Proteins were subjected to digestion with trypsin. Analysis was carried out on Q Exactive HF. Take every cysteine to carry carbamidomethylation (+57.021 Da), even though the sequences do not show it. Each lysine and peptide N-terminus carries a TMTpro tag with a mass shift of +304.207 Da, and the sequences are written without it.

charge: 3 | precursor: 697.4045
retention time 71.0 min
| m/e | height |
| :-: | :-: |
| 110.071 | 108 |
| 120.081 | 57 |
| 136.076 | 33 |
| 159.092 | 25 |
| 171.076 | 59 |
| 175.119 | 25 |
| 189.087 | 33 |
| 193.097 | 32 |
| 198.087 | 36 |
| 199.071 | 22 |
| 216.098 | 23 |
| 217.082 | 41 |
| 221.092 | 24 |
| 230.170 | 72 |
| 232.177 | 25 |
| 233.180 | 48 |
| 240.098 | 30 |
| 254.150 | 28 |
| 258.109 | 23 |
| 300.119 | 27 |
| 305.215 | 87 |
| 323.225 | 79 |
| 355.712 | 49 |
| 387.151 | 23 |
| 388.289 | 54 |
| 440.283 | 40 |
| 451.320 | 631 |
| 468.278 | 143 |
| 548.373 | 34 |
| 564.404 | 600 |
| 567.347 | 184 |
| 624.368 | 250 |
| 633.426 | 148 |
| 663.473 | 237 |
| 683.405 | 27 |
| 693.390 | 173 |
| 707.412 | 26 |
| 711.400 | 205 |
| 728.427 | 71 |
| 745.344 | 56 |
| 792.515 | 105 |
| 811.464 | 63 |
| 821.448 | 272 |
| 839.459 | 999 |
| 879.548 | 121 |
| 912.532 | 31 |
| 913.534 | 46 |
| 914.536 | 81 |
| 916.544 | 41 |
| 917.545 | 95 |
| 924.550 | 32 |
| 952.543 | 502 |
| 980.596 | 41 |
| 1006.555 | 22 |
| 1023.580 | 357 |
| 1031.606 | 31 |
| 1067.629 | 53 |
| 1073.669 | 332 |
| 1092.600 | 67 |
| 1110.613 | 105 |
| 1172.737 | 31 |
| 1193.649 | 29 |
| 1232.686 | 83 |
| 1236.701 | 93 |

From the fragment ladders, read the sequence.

For precursor m/z 697.4045 and charge 3+: neutral mass 2089.192 Da.

y fragments, read from the C-terminus, starting with one water and one proton (19.018):
y1 451.320: +432.302 = K(+304.21)
y2 564.404: +113.084 = L/I
y3 663.473: +99.069 = V
y4 792.515: +129.042 = E
y5 879.548: +87.033 = S
y6 980.596: +101.048 = T
y7 1067.629: +87.033 = S
Remainder from the last y ion to MH+: 1022.57 = an unread stretch

b-ion ladder, read starting at the N-terminus, from a single proton (1.007):
b1 468.278: +467.271 = Y with the terminal +304.21
b2 567.347: +99.069 = V
b3 624.368: +57.021 = G
b4 711.400: +87.032 = S
b5 839.459: +128.059 = Q
b6 952.543: +113.084 = L/I
b7 1023.580: +71.037 = A
b8 1110.613: +87.033 = S

The matched sequence, YVGSQLASTSEVLK, has a theoretical mass of 2089.192 Da. The masses do not tell L from I, so that choice is not read from the ladders.

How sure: 0.99
Identified fragments:
b(5)	839.46
y(1)	451.32
y(2)	564.40
b(6)	952.54
b(7)	1023.58
b(5)-H2O	821.45
b(3)	624.37
y(3)	663.47
b(4)	711.40
b(2)	567.35
b(4)-H2O	693.39
b(1)	468.28
y(5)	879.55
y(4)	792.52
b(8)	1110.61
tag ion	305.22
b(8)-H2O	1092.60
a(5)	811.46
internal ST-H2O	171.08
y(7)	1067.63
y(6)	980.60
internal SE	217.08
internal SQ-H2O	198.09
internal ST	189.09
imm Y	136.08
a(6)	924.55
b(9)-H2O	1193.65
a(4)	683.41
internal SQ	216.10
internal SE-H2O	199.07
b(7)-NH3	1006.56